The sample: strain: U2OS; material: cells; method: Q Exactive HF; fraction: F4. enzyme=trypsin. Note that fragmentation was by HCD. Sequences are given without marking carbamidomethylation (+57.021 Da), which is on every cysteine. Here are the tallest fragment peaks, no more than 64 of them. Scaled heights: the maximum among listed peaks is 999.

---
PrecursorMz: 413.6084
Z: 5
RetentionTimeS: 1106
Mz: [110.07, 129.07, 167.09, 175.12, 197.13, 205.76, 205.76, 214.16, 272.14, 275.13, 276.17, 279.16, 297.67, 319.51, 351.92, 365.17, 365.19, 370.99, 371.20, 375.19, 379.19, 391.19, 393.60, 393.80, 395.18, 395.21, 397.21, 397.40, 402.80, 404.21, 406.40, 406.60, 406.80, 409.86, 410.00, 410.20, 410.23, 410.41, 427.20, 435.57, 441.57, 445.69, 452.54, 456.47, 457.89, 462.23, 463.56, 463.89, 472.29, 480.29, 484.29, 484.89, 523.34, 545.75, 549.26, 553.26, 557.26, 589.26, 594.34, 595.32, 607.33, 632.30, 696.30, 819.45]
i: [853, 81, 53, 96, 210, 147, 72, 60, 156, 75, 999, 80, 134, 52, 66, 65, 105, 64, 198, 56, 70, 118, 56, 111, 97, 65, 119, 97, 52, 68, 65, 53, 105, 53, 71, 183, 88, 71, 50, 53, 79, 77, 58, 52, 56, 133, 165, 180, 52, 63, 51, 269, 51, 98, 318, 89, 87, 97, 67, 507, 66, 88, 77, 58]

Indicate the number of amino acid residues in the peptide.
Length: 19 residues.

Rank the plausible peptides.
QIVRDPGAHSLGHM(ox)SADTR
Confidence: 0.99
Other contenders: none in contention

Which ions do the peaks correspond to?
175.12 y1, 276.17 y2, 391.19 y3, 462.23 y4, 549.26 y5, 696.30 y6, 445.69 y8²⁺, 545.75 y10²⁺, 409.86 y11³⁺, 452.54 y13³⁺, 484.89 y14³⁺, 632.30 y6-CH4SO, 480.29 b4-NH3, 594.34 b5-H2O, 595.32 b5-NH3, 297.67 b5-H2O²⁺, 819.45 b8-H2O, 410.23 b8-H2O²⁺, 607.33 b12-H2O²⁺, 214.16 a2, 410.00 precursor-H2O⁵⁺, 410.20 precursor-NH3⁵⁺, 129.07 GA internal, 272.14 RD internal, 371.20 VRD internal, 395.21 HSLG internal, 484.29 IVRD internal, 110.07 Imm-H, 410.41 precursor-NH3⁵⁺ M+1

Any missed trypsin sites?
After R4; 1 in total.

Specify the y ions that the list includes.
y1, y2, y3, y4, y5, y6, y8, y10, y11, y13 and y14.

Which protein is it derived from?
Transcription factor 20 (TCF20, Q9UGU0), residues 875 to 893.